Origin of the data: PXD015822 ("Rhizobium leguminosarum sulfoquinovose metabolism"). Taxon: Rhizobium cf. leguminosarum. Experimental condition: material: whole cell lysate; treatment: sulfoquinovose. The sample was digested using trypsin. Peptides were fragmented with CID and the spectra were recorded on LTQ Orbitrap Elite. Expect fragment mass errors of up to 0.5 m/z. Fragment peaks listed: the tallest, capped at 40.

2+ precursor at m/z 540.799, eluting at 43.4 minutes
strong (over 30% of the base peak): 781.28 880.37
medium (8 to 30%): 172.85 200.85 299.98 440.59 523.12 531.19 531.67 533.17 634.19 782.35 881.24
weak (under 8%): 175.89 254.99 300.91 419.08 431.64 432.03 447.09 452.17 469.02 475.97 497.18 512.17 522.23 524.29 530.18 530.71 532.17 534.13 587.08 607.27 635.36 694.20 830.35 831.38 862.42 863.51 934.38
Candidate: TVVFTGSLEK, probability 0.99
Molecular formula: C49H81N11O16
Calculated monoisotopic mass: 1079.5863 Da
Bonds covered: 5 of 9
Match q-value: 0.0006
Neutral mass: 1079.583 Da
Order not fixed by the main ion series: T1-V2, G6-E9
Assigned peaks: 172.85 -> a2; 200.85 -> b2; 299.98 -> b3; 419.08 -> a4; 431.64 -> y8-H2O 2+; 440.59 -> y8 2+; 447.09 -> b4; 530.18 -> b5-H2O; 531.67 -> prec-H2O 2+; 533.17 -> y5; 534.13 -> y5 M+1; 634.19 -> y6; 635.36 -> y6 M+1; 781.28 -> y7; 782.35 -> y7 M+1; 862.42 -> y8-H2O; 880.37 -> y8; 881.24 -> y8 M+1; 934.38 -> b9